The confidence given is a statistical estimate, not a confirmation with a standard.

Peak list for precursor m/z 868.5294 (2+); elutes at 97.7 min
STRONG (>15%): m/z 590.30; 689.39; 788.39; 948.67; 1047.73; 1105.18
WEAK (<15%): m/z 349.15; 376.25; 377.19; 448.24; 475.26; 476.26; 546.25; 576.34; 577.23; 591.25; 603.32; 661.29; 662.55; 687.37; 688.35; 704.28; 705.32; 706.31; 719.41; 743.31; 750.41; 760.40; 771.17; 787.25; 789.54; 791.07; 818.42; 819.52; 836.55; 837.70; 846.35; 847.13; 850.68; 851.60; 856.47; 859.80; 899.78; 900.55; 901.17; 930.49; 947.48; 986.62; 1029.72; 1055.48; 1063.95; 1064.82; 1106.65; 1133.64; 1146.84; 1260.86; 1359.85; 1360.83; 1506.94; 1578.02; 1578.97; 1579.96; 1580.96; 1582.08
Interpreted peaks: y1 at 376.25; y2 at 546.25; y3 at 603.32; y4 at 750.41; y6 at 948.67; y7 at 1047.73; y8 at 1146.84; y9 at 1260.86; y10 at 1359.85; b2 at 476.26; b3 at 590.30; b4 at 689.39; b5 at 788.39; b7 at 986.62; b8 at 1133.64; y6-H2O at 930.49; a2 at 448.24; a4 at 661.29; a5 at 760.40; precursor-H2O 2+ at 859.80; b3 isotope at 591.25; b5 isotope at 789.54
Sequence: [TMT6plex]-FVNVVPTFGK[Acetyl]K[TMT6plex]
P(correct): 0.99
Alternative assignments: none found
Modified residues: a TMT 6/10/11-plex tag on the N-terminus, acetylation on K10 and a TMT 6/10/11-plex tag on K11
Elemental formula: C78[13C]8H136N16[15N]2O19
Precursor error: +0.2 ppm
Share of listed intensity explained: 73%
Bond coverage: 9 of 10
From protein: Ubiquitin-like FUBI-ribosomal protein eS30 fusion protein (FAU, P62861)
Location: 116-126
Organism: Homo sapiens
Residues whose order the peaks leave open: P6-T7

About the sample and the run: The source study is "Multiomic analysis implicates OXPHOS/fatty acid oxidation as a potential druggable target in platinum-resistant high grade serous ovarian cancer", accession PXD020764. Taxon: Homo sapiens. Recorded for this sample: material: cells; health: high grade serous ovarian cancer; extract: acetyl-lysine peptide enrichment (acetylome); multiplexed conditions: cell line pairs (platinum-sensitive and resistant), carboplatin 8 h, 24 h or vehicle, plus bridge channel. Digested with trypsin. The mass spectrometer used was Orbitrap Fusion, with CID as the fragmentation method. Fragment m/z values are accurate only to about 0.5.